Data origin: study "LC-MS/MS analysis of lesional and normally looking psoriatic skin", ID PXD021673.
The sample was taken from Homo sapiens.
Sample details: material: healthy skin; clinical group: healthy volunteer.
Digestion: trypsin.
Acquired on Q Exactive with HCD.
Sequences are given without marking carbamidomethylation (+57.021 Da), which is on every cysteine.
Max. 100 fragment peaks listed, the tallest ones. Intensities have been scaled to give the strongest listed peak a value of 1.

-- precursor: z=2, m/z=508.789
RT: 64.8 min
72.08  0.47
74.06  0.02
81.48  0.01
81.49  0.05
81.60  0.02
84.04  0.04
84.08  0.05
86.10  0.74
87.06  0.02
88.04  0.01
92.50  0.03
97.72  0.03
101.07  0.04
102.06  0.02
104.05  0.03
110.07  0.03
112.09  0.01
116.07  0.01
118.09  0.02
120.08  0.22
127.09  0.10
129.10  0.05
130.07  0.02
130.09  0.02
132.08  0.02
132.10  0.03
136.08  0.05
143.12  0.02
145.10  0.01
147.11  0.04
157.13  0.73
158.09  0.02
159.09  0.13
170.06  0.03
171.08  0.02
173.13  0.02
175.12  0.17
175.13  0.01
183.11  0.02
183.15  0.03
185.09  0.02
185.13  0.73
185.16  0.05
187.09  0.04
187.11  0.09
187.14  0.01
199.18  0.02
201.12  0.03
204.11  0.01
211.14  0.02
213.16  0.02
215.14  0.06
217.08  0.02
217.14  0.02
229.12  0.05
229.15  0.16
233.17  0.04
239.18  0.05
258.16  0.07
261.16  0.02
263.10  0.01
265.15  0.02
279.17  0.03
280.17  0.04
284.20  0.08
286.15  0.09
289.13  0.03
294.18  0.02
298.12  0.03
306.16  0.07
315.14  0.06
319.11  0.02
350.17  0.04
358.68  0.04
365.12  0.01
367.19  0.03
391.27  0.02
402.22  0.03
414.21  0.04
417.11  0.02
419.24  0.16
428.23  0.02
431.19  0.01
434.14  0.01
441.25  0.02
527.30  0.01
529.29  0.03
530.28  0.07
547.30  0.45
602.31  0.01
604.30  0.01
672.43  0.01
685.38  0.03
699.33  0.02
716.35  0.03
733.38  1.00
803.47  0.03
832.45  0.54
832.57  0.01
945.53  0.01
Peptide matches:
1. ALVWQLMR, very strong, 99%
Formula: C47H77N13O10S
Share of listed intensity explained: 73%
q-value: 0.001
Termini: one end was not made by the enzyme
Fragment matches:
733.38  y5
86.10  Imm-L/I
157.13  a2
185.13  b2
832.45  y6
72.08  Imm-V
547.30  y4
175.12  y1
419.24  y3
159.09  Imm-W
286.15  internal VW
284.20  b3
306.16  y2
258.16  internal VW-CO
530.28  y4-NH3
315.14  internal WQ
185.16  internal LV-CO
101.07  Imm-Q
414.21  internal VWQ
84.04  Imm-Q-NH3
358.68  y5-NH3++
367.19  y5++
104.05  Imm-M
289.13  y2-NH3
402.22  y3-NH3
529.29  y4-H2O
213.16  internal LV
428.23  internal WQL
158.09  y1-NH3
112.09  Imm-R-NH3
527.30  internal LVWQ
945.53  y7